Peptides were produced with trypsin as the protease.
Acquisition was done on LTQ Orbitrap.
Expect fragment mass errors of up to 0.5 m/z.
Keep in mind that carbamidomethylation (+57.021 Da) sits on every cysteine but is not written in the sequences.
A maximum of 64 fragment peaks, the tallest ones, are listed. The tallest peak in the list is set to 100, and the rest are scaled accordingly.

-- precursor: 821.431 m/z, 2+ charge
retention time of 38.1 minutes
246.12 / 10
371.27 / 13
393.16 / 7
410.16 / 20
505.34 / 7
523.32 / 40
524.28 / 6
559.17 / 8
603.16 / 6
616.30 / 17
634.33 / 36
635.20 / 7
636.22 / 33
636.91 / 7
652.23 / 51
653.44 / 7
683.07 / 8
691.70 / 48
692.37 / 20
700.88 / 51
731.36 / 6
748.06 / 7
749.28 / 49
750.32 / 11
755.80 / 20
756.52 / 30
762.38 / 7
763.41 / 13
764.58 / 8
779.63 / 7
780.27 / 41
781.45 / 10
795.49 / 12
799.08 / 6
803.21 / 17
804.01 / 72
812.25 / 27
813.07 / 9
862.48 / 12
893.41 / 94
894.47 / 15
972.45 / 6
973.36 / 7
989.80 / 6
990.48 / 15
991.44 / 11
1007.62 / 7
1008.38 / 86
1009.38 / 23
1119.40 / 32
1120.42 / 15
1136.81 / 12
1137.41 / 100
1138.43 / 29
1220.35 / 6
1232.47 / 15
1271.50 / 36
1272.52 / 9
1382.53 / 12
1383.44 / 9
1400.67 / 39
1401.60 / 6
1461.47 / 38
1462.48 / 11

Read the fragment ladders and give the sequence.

Given a precursor m/z of 821.431 and a charge of 2+, the neutral mass equals 1640.847 Da.

Starting from water plus a proton (19.018), the y series reads from the C-terminus:
y(n) 410.16: +391.14 = a gap, left open
y(n) 523.32: +113.16 = L/I
y(n) 652.23: +128.91 = E
y(n) 780.27: +128.04 = K/Q
y(n) 893.41: +113.14 = L/I
y(n) 1008.38: +114.97 = D
y(n) 1137.41: +129.03 = E
y(n) 1271.50: +134.09 = a gap, left open
y(n) 1400.67: +129.17 = E
From: last y ion; to: whole peptide (MH+); difference: 241.18 = a gap that fits K/Q + L/I (order open)

Take a proton (1.007) as the start and read the b series from the N-terminus:
b(n) 371.27: +370.26 = a gap, left open
b(n) 634.33: +263.06 = a gap, left open
b(n) 749.28: +114.95 = D
b(n) 862.48: +113.20 = L/I
b(n) 990.48: +128.00 = K/Q
b(n) 1119.40: +128.92 = E
b(n) 1232.47: +113.07 = L/I
b(n) 1461.47: +229.00 = a gap that fits D + N, or K/Q + T (order open)
Delta (MH+ - H2O - last b): 162.37 = a gap, left open

Combined: [241.18]E[134.09]EDL(K/Q)EL[229.00][162.37]. These steps give only the mass of each gap. L = Leu or Ile.

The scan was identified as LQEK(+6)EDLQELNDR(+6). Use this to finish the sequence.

241.18: LQ, 241.143 by calculation
134.09: K(+6), 134.115 by calculation
229.00: ND, 229.070 by calculation
162.37: R(+6), 162.121 by calculation
Its calculated mass is 1640.841 Da, and the precursor gives 1640.847.

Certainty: 0.99
Identified fragments: 410.16 y3, 523.32 y4, 652.23 y5, 780.27 y6, 893.41 y7, 1008.38 y8, 1137.41 y9, 1271.50 y10, 636.22 y10^2, 1400.67 y11, 700.88 y11^2, 371.27 b3, 634.33 b5, 749.28 b6, 862.48 b7, 990.48 b8, 1119.40 b9, 1232.47 b10, 1461.47 b12, 393.16 y3-NH3, 762.38 y6-H2O, 763.41 y6-NH3, 1382.53 y11-H2O, 755.80 y12-H2O^2, 616.30 b5-H2O, 731.36 b6-H2O, 972.45 b8-H2O, 973.36 b8-NH3, 812.25 precursor-H2O^2, 524.28 y4 M+1, 750.32 b6 M+1, 781.45 y6 M+1, 894.47 y7 M+1, 991.44 b8 M+1, 1009.38 y8 M+1, 1120.42 b9 M+1, 1138.43 y9 M+1, 1272.52 y10 M+1, 1383.44 y11-H2O M+1, 1401.60 y11 M+1, 1462.48 b12 M+1